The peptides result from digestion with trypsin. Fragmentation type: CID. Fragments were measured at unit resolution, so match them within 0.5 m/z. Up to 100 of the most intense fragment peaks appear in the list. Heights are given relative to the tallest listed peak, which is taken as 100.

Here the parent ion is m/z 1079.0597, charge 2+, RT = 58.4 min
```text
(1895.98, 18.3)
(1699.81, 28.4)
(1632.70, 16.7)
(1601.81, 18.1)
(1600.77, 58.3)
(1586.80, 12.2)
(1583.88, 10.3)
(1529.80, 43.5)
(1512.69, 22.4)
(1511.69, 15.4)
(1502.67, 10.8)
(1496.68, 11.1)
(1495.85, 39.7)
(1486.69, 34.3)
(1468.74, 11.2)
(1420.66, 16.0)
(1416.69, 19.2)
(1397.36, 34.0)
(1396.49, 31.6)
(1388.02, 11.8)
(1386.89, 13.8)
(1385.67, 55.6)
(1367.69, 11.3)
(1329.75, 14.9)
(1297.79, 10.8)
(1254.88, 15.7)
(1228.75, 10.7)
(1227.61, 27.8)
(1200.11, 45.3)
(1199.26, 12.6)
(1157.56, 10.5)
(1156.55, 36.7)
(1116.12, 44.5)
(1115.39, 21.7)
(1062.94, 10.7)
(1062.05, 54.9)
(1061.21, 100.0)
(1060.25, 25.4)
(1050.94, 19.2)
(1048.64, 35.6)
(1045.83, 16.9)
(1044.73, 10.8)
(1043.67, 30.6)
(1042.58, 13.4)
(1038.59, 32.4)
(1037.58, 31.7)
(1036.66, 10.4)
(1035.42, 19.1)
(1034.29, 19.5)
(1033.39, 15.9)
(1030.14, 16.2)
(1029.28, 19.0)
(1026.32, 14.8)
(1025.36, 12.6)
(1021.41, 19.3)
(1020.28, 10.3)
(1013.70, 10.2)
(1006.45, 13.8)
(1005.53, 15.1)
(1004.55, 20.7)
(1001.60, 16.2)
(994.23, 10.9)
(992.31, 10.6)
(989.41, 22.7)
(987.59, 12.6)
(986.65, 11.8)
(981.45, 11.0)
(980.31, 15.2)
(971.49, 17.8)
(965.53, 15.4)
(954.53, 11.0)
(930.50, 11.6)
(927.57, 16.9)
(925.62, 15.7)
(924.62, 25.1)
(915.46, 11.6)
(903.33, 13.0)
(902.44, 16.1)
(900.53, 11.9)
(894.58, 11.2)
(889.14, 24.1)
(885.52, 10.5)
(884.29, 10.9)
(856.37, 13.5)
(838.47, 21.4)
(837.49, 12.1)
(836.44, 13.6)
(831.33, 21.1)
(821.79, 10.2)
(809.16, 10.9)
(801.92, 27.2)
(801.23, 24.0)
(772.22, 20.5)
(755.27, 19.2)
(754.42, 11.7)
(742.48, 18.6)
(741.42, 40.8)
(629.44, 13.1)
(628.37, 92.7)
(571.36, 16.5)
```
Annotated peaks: y_5 = 571.36, y_6 +G = 628.37, y_7 +L = 741.42, y_8 +D = 856.37, y_9 +A = 927.57, y_10 +D = 1042.58, y_11 +N = 1156.55, y_12 +A = 1227.61, y_14 +GT = 1385.67, y_15 +T = 1486.69, y_16 +N = 1600.77, y_17 +V = 1699.81, y_21++ = 1043.67, b_10 = 930.50, b_11 +A = 1001.60, b_15 = 1416.69, b_16 +L = 1529.80, b_17 +G = 1586.80, b_20 +PVI = 1895.98, y_8-H2O = 838.47, y_14-H2O = 1367.69, y_15-H2O = 1468.74, b_8-H2O = 754.42, b_8-NH3 = 755.27, b_16-H2O = 1511.69, b_16-NH3 = 1512.69, a_10 = 902.44, y_6 isotope = 629.44, y_7 isotope = 742.48, y_11 isotope = 1157.56, y_12 isotope = 1228.75, y_16 isotope = 1601.81
Potential peptides:
1) ASSLVVNTGTANDADLGPVISR (confidence 0.99)
Chemical formula: C90H153N27O34
Explained intensity: 37%
Backbone bonds with an ion: 14 of 21
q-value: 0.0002
Order not fixed by the main ion series: S2-V5, G9-T10, P18-I20, S21-R22